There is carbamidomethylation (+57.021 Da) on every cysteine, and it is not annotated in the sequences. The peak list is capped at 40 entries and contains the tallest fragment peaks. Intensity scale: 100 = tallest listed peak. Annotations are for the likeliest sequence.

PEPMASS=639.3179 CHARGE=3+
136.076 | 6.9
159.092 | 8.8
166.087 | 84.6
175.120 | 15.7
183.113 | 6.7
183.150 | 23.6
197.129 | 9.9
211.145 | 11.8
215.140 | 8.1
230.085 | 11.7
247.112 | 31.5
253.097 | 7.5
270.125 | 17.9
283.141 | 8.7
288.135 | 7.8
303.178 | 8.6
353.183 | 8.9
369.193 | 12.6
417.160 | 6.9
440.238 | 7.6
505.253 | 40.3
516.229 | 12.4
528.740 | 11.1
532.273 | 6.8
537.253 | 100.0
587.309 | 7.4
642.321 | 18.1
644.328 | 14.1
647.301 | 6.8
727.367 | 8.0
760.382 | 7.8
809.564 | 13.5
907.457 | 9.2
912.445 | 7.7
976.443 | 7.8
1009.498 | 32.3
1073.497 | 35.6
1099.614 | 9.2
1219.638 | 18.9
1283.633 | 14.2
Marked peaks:
| m/z | ion |
|---|---|
| 159.09 | immonium W |
| 175.12 | y1 |
| 183.11 | b2-64 |
| 183.15 | internal PL-28 |
| 197.13 | internal VP |
| 211.15 | internal PL |
| 247.11 | b2 |
| 270.13 | internal WT-18 |
| 283.14 | internal PGQ |
| 288.14 | internal WT |
| 303.18 | y2 |
| 369.19 | b3-64 |
| 440.24 | y3 |
| 505.25 | y9-64^2 |
| 516.23 | b4-18 |
| 528.74 | y9-17^2 |
| 537.25 | y9^2 |
| 587.31 | y4 |
| 642.32 | y11^2 |
| 644.33 | y5 |
| 727.37 | y6-64 |
| 912.45 | y8-64 |
| 976.44 | y8 |
| 1009.50 | y9-64 |
| 1073.50 | y9 |
| 1219.64 | y11-64 |
| 1283.63 | y11 |
Putative peptide: VM[Oxidation]WTVPLPGQM[Oxidation]GFHQR
ID confidence: near certain
Other contenders: -
Modified residues: oxidation on M2 and oxidation on M11; Theoretical neutral mass: 1914.9233 Da; Bond coverage: 9 of 15; Source protein: Large ribosomal subunit protein uL3 (rpl3, Q6LX10); Position in protein: 242-257; Protein's organism: Methanococcus maripaludis; Observed mass: 1914.932 Da; Residues the ladder does not order: V1-M2, W3-V5, P6-L7, G9-M11

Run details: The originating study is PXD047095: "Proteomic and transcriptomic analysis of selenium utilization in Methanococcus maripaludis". This one is from Methanococcus maripaludis. Digestion: trypsin. How were the spectra acquired? On Q Exactive, using HCD.